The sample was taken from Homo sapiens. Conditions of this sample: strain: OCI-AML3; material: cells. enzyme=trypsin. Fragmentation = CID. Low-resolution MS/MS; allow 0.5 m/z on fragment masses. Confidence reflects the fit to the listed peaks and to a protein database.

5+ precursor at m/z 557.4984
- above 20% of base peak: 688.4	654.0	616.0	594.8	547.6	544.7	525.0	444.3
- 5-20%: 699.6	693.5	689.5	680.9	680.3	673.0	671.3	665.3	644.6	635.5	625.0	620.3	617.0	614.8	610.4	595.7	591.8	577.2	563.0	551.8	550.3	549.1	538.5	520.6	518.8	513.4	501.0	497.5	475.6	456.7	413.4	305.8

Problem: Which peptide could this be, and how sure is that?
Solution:
1. [TMT6plex]-TLPFHSVIYHEDDINYPHK[TMT6plex], probability 99%

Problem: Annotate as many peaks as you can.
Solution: 654.0: y(14) 3+ | 688.4: b(4) | 444.3: b(2) | 610.4: y(3) | 513.4: y(2) | 689.5: b(4) iso1 | 644.6: b(9) 2+ | 413.4: b(5) 2+ | 563.0: b(8) 2+ | 680.3: y(9) 2+ | 635.5: b(9)-H2O 2+ | 625.0: y(13) 3+

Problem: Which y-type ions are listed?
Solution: y2, y3, y9, y13 and y14.

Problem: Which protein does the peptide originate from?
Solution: Disintegrin and metalloproteinase domain-containing protein 10 (ADAM10, O14672), residues 148 to 166.

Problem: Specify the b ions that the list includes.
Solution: b2, b4, b5, b8 and b9.

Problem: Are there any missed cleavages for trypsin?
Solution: None were missed.